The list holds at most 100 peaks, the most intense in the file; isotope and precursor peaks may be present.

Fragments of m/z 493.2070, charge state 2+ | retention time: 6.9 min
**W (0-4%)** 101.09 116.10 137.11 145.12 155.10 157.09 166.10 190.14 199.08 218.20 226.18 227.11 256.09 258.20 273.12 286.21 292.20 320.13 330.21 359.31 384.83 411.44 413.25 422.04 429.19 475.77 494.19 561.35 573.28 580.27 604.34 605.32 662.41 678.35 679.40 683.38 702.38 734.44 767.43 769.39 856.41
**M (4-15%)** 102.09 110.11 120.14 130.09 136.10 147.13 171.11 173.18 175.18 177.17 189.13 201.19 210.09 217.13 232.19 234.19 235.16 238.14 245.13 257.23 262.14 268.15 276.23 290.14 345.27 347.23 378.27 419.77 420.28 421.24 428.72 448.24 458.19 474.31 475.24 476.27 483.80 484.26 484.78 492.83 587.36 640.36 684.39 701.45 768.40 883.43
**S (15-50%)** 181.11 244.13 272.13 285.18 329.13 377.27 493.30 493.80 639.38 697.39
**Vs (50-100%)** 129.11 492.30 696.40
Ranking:
* EC(+57.02)GFDTTR (confidence 99%)
PTMs: carbamidomethylation on C2; Formula: C39H60N12O16S; Calculated monoisotopic mass: 984.3971 Da; Mass error: +2.4 ppm; Matched intensity: 37%; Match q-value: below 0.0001; Neutral mass: 984.399 Da; Residues the ladder does not order: F4-D5
Assignments: 175.18 [y1]; 276.23 [y2]; 377.27 [y3]; 639.38 [y5]; 696.40 [y6]; 856.41 [y7]; 290.14 [b2]; 347.23 [b3]; 474.31 [y4-H2O]; 475.24 [y4-NH3]; 678.35 [y6-H2O]; 419.77 [y7-H2O(2+)]; 272.13 [b2-H2O]; 329.13 [b3-H2O]; 476.27 [b4-H2O]; 102.09 [a1]; 262.14 [a2]; 120.14 [imm F]; 378.27 [y3 isotope]; 640.36 [y5 isotope]; 697.39 [y6 isotope]

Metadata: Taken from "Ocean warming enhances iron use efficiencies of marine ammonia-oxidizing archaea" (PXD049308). Sample from Nitrosopumilus maritimus SCM1. Sample conditions: strain: SCM1; material: whole cells; medium: trace metal clean medium with 1 mM ammonia. Protease: trypsin. The spectra were recorded on Orbitrap Fusion. Expect fragment mass errors of up to 0.5 m/z.